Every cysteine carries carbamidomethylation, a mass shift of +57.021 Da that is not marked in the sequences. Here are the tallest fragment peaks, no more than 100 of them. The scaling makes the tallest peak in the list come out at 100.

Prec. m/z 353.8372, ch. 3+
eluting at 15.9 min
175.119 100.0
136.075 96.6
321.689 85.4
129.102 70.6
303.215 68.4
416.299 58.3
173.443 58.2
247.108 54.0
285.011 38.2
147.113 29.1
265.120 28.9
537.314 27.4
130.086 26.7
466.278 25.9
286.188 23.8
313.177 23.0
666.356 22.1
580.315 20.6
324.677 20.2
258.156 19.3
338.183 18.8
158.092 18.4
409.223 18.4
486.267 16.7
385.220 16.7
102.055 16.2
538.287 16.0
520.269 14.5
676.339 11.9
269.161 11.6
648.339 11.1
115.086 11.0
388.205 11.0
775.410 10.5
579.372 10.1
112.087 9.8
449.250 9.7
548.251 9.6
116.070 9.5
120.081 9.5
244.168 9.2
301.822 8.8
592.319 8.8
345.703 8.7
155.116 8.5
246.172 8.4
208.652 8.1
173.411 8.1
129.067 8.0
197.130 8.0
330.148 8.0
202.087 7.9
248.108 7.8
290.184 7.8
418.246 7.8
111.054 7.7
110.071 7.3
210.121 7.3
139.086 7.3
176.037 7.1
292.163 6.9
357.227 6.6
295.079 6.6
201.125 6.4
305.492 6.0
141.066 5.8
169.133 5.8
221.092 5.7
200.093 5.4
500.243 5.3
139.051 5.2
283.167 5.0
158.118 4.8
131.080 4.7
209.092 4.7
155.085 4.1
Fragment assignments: 147.113 -> y1 +K, 303.215 -> y2 +R, 466.278 -> y3 +Y, 537.314 -> y4 +A, 269.161 -> y4(2+), 666.356 -> y5 +E, 295.079 -> b2 +M(ox)M(ox), 129.102 -> y1-H2O, 130.086 -> y1-NH3, 286.188 -> y2-NH3, 449.250 -> y3-NH3, 324.677 -> y5-H2O(2+), 330.148 -> b3-CH4SO, 102.055 -> immonium E, 112.087 -> immonium R-NH3, 136.075 -> immonium Y
Peptide: M(ox)M(ox)VEAYRK
Reliability: 0.99
Competing matches: -
PTMs: oxidation on M1 and oxidation on M2 | Monoisotopic mass: 1058.4889 Da | Share of listed intensity explained: 34% | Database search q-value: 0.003 | Taxon: Fusobacterium nucleatum | Order not shown by the fragments: none

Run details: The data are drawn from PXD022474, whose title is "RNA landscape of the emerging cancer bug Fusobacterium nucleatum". The sample material stems from Fusobacterium nucleatum subsp. nucleatum ATCC 23726. Proteins alkylated, acetone precipitated and trypsin digested; peptides desalted and analysed by nano LC-MS/MS on an Orbitrap Fusion with PicoView ion source. Experimental condition: strain: ATCC 23726. Proteins were digested with trypsin. Instrument: Orbitrap Fusion (fragmentation by HCD).